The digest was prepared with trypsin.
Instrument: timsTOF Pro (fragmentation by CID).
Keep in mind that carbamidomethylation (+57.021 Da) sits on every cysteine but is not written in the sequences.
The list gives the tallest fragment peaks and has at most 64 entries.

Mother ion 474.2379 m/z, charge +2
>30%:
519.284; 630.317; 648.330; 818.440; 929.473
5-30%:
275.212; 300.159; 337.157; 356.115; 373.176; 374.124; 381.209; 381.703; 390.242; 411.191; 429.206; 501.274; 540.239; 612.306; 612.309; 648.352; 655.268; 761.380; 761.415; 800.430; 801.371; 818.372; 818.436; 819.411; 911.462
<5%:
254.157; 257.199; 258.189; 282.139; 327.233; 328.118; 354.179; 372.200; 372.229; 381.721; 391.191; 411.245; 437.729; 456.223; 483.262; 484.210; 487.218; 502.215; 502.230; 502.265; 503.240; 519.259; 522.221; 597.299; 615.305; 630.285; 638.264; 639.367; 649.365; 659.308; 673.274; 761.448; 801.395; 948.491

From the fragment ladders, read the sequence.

With a charge of 2+, the precursor at m/z 474.2379 amounts to 946.461 Da as a neutral molecule.

y series, C-terminal end first, starting from the mass of water plus a proton (19.018):
y2 275.212: +256.194 = a gap consistent with K + K
y3 390.242: +115.030 = D
y4 519.284: +129.042 = E
y5 648.330: +129.046 = E
y6 761.415: +113.085 = L/I
y7 818.436: +57.021 = G
How far from the last y ion to MH+? 129.03 = E

b series read N-terminus first; origin at a proton (1.007):
b(n) 300.159: +299.152 = tentatively L/I + W, order unknown
b(n) 429.206: +129.047 = E
b(n) 673.274: +244.068 = tentatively D + E, order unknown
b(n) 801.371: +128.097 = K
The gap from the last b ion to the whole peptide (MH+, less water) is 128.09, which corresponds to K

We match the spectrum to EGLEEDKK, calculated mass 946.461 Da. The steps do not tell L from I, so the letters chosen there are not shown by the ladders.

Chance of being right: 99%
Ion assignments:
- y2-H2O, 257.199
- y2-NH3, 258.189
- y2, 275.212
- b3, 300.159
- int EED-H2O, 356.115
- y6-H2O++, 372.200
- y3-H2O, 372.229
- int EDK, 373.176
- int EED, 374.124
- y6++, 381.209
- y3, 390.242
- b4-H2O, 411.191
- b4, 429.206
- y4-H2O, 501.274
- y4, 519.284
- b5-H2O, 540.239
- y5-H2O, 630.317
- y5, 648.330
- b6-H2O, 655.268
- b6, 673.274
- y6, 761.415
- y7-H2O, 800.430
- b7, 801.371
- y7, 818.436